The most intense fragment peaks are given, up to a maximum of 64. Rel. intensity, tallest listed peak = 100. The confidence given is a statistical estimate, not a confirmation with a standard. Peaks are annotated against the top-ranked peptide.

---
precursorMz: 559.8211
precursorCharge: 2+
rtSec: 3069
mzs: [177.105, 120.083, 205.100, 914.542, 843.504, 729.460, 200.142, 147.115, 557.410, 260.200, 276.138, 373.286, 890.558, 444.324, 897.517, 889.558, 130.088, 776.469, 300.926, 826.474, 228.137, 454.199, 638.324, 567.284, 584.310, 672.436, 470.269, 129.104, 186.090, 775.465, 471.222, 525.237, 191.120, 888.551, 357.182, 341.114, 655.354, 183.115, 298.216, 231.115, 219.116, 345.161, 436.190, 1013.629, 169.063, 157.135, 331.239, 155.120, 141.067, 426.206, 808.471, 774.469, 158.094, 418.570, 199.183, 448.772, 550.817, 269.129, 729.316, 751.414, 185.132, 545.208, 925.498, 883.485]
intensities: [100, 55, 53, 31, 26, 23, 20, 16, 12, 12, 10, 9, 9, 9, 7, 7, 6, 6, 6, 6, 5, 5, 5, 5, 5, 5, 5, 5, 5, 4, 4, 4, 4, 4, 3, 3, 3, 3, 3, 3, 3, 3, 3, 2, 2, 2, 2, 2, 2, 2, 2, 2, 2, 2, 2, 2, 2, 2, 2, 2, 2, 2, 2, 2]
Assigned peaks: 147.115 is y1, 260.200 is y2, 373.286 is y3, 444.324 is y4, 557.410 is y5, 672.436 is y6, 729.460 is y7, 843.504 is y8, 914.542 is y9, 205.100 is b2, 276.138 is b3, 129.104 is y1-H2O, 130.088 is y1-NH3, 826.474 is y8-NH3, 897.517 is y9-NH3, 448.772 is y9-H2O^2, 545.208 is b6-NH3, 177.105 is a2, 550.817 is parent-H2O^2, 157.135 is internal LA-CO, 158.094 is internal AN-CO, 185.132 is internal LA, 186.090 is internal AN, 191.120 is internal FA-CO, 219.116 is internal FA, 298.216 is internal LAL, 357.182 is internal GDLA, 120.083 is imm(F)
Leading candidate: GFANGDLALIK, 0.99
Modifications: none
Theoretical neutral mass: 1117.6132 Da
Backbone bonds with an ion: 9 of 10
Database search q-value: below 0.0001
Protein match: UPF0210 protein KII88_06335 (KII88_06335, A0AB35FZI2)

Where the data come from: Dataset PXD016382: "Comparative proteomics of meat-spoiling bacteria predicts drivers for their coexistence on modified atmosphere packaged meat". Protein digestion was performed with trypsin. Fragmentation by HCD; spectra measured on Q Exactive HF-X.